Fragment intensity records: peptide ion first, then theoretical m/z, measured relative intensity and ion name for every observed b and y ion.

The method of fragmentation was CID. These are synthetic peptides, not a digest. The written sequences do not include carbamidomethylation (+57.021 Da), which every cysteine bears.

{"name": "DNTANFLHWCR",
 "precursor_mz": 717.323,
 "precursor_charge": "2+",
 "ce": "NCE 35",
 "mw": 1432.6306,
 "mz_values": [658.29, 521.23, 659.81, 771.37, 1032.48, 918.44, 913.42, 602.79, 552.26, 335.15, 1103.52, 663.27, 1099.50, 516.75, 776.36, 1259.53, 331.12, 1204.57, 630.27, 230.08, 402.16, 459.72, 386.19, 550.25, 457.21, 1318.61],
 "intensity_values": [1000, 745, 716, 541, 410, 358, 311, 215, 184, 175, 164, 151, 136, 89, 67, 65, 43, 43, 32, 30, 24, 20, 12, 11, 10, 1],
 "assignment": ["y4", "y3", "y10^2", "y5", "y7", "y6", "b8", "y9^2", "y8^2", "y2", "y8", "b6", "b9", "y7^2", "b7", "b10", "b3", "y9", "b10^2", "b2", "b4", "y6^2", "y5^2", "b9^2", "b8^2", "y10"]}

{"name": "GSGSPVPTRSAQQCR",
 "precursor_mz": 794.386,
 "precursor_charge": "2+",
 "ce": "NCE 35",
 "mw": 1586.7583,
 "mz_values": [749.34, 650.33, 552.27, 722.36, 1125.56, 662.30, 1413.65, 839.44, 997.51, 1202.61, 485.24, 765.88, 1103.54, 463.21, 1253.62, 591.27, 503.75, 386.17, 563.29, 926.47, 335.15, 289.11, 582.29, 1006.48, 420.22, 707.33, 683.34, 453.22, 1386.69],
 "intensity_values": [1000, 629, 441, 415, 375, 248, 225, 206, 194, 178, 169, 163, 158, 141, 111, 97, 95, 93, 84, 57, 54, 53, 48, 40, 30, 26, 19, 16, 12],
 "assignment": ["y6", "y11^2", "y9^2", "y13^2", "b12", "y5", "b14", "b9", "b11", "y10", "b6", "y14^2", "y9", "y3", "b13", "y4", "y8^2", "b5", "b12^2", "b10", "y2", "b4", "b7", "y8", "b9^2", "b14^2", "b8", "y7^2", "y12"]}

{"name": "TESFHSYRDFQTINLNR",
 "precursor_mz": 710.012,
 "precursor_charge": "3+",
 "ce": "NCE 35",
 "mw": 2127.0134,
 "mz_values": [763.89, 949.47, 832.42, 905.95, 730.42, 699.81, 720.37, 516.29, 562.24, 629.37, 750.33, 602.26, 689.29, 1005.55, 858.48, 638.84, 635.78, 231.10, 863.89, 806.87, 920.44, 318.13, 504.73, 977.46, 1120.57, 402.25, 1013.99, 1270.55, 1123.48, 852.35, 289.16, 1008.45, 465.20, 503.28, 315.19, 560.79, 1398.61, 1499.66, 258.65, 1612.74, 301.63, 345.15, 1276.68],
 "intensity_values": [1000, 982, 963, 303, 258, 235, 204, 200, 163, 148, 130, 106, 105, 102, 94, 93, 87, 73, 63, 43, 40, 39, 37, 33, 31, 29, 25, 16, 14, 14, 13, 10, 9, 7, 5, 5, 4, 2, 2, 1, 1, 1, 1],
 "assignment": ["y12^2", "y15^2", "y13^2", "y14^2", "y6", "b11^2", "y11^2", "y4", "b9^2", "y5", "b12^2", "b5", "b6", "y8", "y7", "y10^2", "b10^2", "b2", "b14^2", "b13^2", "b15^2", "b3", "b8^2", "b16^2", "y9", "y3", "y16^2", "b10", "b9", "b7", "y2", "b8", "b4", "y8^2", "y5^2", "y9^2", "b11", "b12", "y4^2", "b13", "b5^2", "b6^2", "y10"]}

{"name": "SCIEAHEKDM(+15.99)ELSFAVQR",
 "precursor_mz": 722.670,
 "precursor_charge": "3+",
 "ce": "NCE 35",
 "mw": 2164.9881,
 "mz_values": [707.38, 959.97, 903.43, 838.91, 803.39, 620.35, 820.47, 698.29, 473.28, 673.77, 670.34, 773.83, 949.51, 609.25, 248.07, 827.34, 734.86, 402.25, 847.36, 535.73, 932.42, 955.43, 996.45, 490.20, 882.88, 1070.46, 361.15, 1096.55, 730.31, 606.29, 1211.57, 303.18, 561.23, 548.78, 1339.67, 475.26, 1217.49, 310.68, 478.22, 237.15, 354.20, 1346.54, 414.17, 1468.71, 1676.81, 1546.65],
 "intensity_values": [1000, 655, 559, 449, 424, 373, 324, 251, 239, 231, 204, 145, 130, 124, 121, 116, 105, 102, 95, 84, 79, 78, 66, 65, 65, 64, 59, 58, 47, 44, 43, 42, 42, 35, 21, 17, 17, 13, 13, 13, 12, 9, 5, 3, 1, 1],
 "assignment": ["y6", "y16^2", "y15^2", "y14^2", "y13^2", "y5", "y7", "b6", "y4", "b11^2", "y11^2", "b13^2", "y8", "b10^2", "b2", "b7", "y12^2", "y3", "b14^2", "b9^2", "b16^2", "b8", "b17^2", "b4", "b15^2", "b9", "b3", "y9", "b12^2", "y10^2", "y10", "y2", "b5", "y9^2", "y11", "y8^2", "b10", "y5^2", "b8^2", "y4^2", "y6^2", "b11", "b7^2", "y12", "y14", "b13"]}

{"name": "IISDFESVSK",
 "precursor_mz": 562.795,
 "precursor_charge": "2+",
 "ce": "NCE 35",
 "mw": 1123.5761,
 "mz_values": [898.42, 227.18, 811.38, 696.36, 549.29, 420.25, 1011.50, 429.23, 314.21, 705.35, 449.71, 234.14, 506.25, 891.45, 333.21, 978.48, 792.38, 576.30, 275.15, 348.68],
 "intensity_values": [1000, 219, 43, 42, 37, 35, 27, 26, 24, 15, 15, 15, 15, 13, 6, 5, 4, 4, 1, 1],
 "assignment": ["y8", "b2", "y7", "y6", "y5", "y4", "y9", "b4", "b3", "b6", "y8^2", "y2", "y9^2", "b8", "y3", "b9", "b7", "b5", "y5^2", "y6^2"]}

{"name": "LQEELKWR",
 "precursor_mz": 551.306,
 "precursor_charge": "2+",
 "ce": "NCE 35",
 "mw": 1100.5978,
 "mz_values": [860.46, 494.76, 361.20, 731.42, 242.15, 602.38, 489.29, 500.24, 430.73, 371.19, 371.21, 613.32, 927.49, 175.12, 741.41, 988.52, 464.25, 301.69, 366.21],
 "intensity_values": [1000, 281, 278, 256, 214, 212, 183, 132, 94, 64, 64, 61, 48, 44, 30, 19, 6, 5, 3],
 "assignment": ["y6", "y7^2", "y2", "y5", "b2", "y4", "y3", "b4", "y6^2", "b3", "b6^2", "b5", "b7", "y1", "b6", "y7", "b7^2", "y4^2", "y5^2"]}

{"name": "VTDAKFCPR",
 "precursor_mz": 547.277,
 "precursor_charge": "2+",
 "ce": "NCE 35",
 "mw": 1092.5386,
 "mz_values": [579.27, 447.22, 707.37, 389.71, 497.74, 432.20, 893.43, 778.40, 515.28, 387.19, 316.15, 662.35, 272.17, 822.38, 354.19, 201.12, 994.48, 175.12, 460.22, 919.43, 290.14, 258.14, 411.69, 331.68],
 "intensity_values": [1000, 590, 412, 407, 399, 306, 287, 274, 201, 184, 157, 113, 103, 74, 63, 51, 21, 17, 11, 11, 8, 3, 3, 1],
 "assignment": ["y4", "y7^2", "y5", "y6^2", "y8^2", "y3", "y7", "y6", "b5", "b4", "b3", "b6", "y2", "b7", "y5^2", "b2", "y8", "y1", "b8^2", "b8", "y4^2", "b5^2", "b7^2", "b6^2"]}

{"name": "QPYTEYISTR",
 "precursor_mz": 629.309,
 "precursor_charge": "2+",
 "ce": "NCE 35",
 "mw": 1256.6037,
 "mz_values": [363.20, 639.35, 476.28, 516.75, 768.39, 869.44, 276.17, 1032.50, 565.28, 490.23, 1083.50, 982.45, 389.18, 895.42, 435.22, 1129.55, 782.34, 226.12, 320.18],
 "intensity_values": [1000, 803, 428, 283, 235, 199, 91, 57, 41, 28, 25, 19, 14, 13, 10, 8, 8, 7, 3],
 "assignment": ["y3", "y5", "y4", "y8^2", "y6", "y7", "y2", "y8", "y9^2", "b4", "b9", "b8", "b3", "b7", "y7^2", "y9", "b6", "b2", "y5^2"]}

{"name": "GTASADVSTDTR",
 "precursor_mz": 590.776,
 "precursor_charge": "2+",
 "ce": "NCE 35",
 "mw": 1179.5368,
 "mz_values": [579.27, 793.37, 678.34, 602.28, 511.74, 492.24, 864.41, 951.44, 276.17, 905.38, 503.21, 388.18, 689.31, 391.19, 1022.47, 317.15, 790.36, 476.22, 1006.43, 562.26, 230.11, 432.71, 175.12],
 "intensity_values": [1000, 743, 318, 291, 289, 273, 266, 256, 205, 180, 177, 132, 127, 111, 68, 63, 46, 28, 23, 13, 10, 9, 6],
 "assignment": ["y5", "y7", "y6", "b7", "y10^2", "y4", "y8", "y9", "y2", "b10", "b6", "b5", "b8", "y3", "y10", "b4", "b9", "y9^2", "b11", "y11^2", "b3", "y8^2", "y1"]}

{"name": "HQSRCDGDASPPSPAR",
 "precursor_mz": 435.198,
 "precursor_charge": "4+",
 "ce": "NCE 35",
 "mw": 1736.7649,
 "mz_values": [557.72, 312.68, 527.29, 509.26, 514.20, 606.25, 372.15, 465.86, 404.50, 343.14, 343.21, 478.69, 430.24, 392.66, 624.35, 698.29, 264.15, 172.11, 356.19, 255.13, 391.71, 498.21, 535.25, 353.16, 175.12, 266.12, 449.22, 477.74, 246.16, 654.77, 784.32, 262.11, 177.08, 711.38, 335.15, 215.62, 281.12, 170.42, 693.31, 1027.40],
 "intensity_values": [1000, 410, 115, 108, 89, 50, 46, 37, 33, 29, 29, 18, 15, 15, 11, 8, 6, 4, 3, 3, 3, 2, 2, 2, 2, 2, 2, 2, 1, 1, 1, 1, 1, 1, 1, 1, 1, 1, 1, 1],
 "assignment": ["b10^2", "y6^2", "y5", "b4", "b9^2", "b11^2", "b10^3", "b13^3", "b11^3", "b9^3", "y3", "b8^2", "y4", "b6^2", "y6", "b13^2", "y5^2", "y3^2", "y7^2", "b4^2", "y8^2", "b14^3", "y11^2", "b3", "y1", "b2", "y9^2", "y10^2", "y2", "b12^2", "b6", "b6^3", "b3^2", "y7", "b5^2", "y4^2", "b7^3", "b4^3", "y13^2", "b9"]}

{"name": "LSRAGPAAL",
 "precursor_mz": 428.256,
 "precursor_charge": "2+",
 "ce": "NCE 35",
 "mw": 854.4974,
 "mz_values": [362.71, 724.41, 653.37, 371.23, 203.14, 357.22, 132.10, 485.28, 327.19, 742.42, 655.39, 499.29, 582.34, 201.12, 243.15, 328.20, 428.25, 428.26, 274.18],
 "intensity_values": [1000, 394, 335, 202, 138, 83, 73, 73, 71, 50, 39, 38, 23, 15, 11, 6, 4, 4, 4],
 "assignment": ["b8^2", "b8", "b7", "y4", "y2", "b3", "y1", "b5", "b7^2", "y8", "y7", "y6", "b6", "b2", "b5^2", "y7^2", "y5", "b4", "y3"]}

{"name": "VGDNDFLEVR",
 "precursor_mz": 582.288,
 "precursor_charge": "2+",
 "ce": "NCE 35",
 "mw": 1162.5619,
 "mz_values": [516.31, 663.38, 403.23, 274.19, 501.19, 1064.50, 778.41, 1007.48, 892.45, 890.39, 761.35, 989.46, 648.26, 504.24, 532.75, 175.12, 272.12, 386.17, 332.19, 389.71],
 "intensity_values": [1000, 867, 828, 555, 383, 381, 378, 302, 291, 208, 181, 142, 138, 113, 109, 93, 91, 91, 3, 1],
 "assignment": ["y4", "y5", "y3", "y2", "b5", "y9", "y6", "y8", "y7", "b8", "b7", "b9", "b6", "y8^2", "y9^2", "y1", "b3", "b4", "y5^2", "y6^2"]}

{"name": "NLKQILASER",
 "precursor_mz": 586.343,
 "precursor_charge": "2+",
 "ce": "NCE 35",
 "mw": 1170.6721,
 "mz_values": [816.46, 472.78, 688.40, 575.31, 944.55, 462.23, 529.32, 484.29, 391.19, 391.25, 710.46, 228.13, 356.23, 781.49, 597.37, 997.57, 304.16, 175.12, 288.16, 868.53, 499.29, 299.19, 1057.64, 408.73],
 "intensity_values": [1000, 854, 479, 330, 325, 240, 157, 143, 118, 118, 59, 56, 55, 42, 41, 28, 24, 15, 15, 10, 8, 7, 4, 3],
 "assignment": ["y7", "y8^2", "y6", "y5", "y8", "y4", "y9^2", "b4", "y3", "b7^2", "b6", "b2", "b3", "b7", "b5", "b9", "y2", "y1", "y5^2", "b8", "b9^2", "b5^2", "y9", "y7^2"]}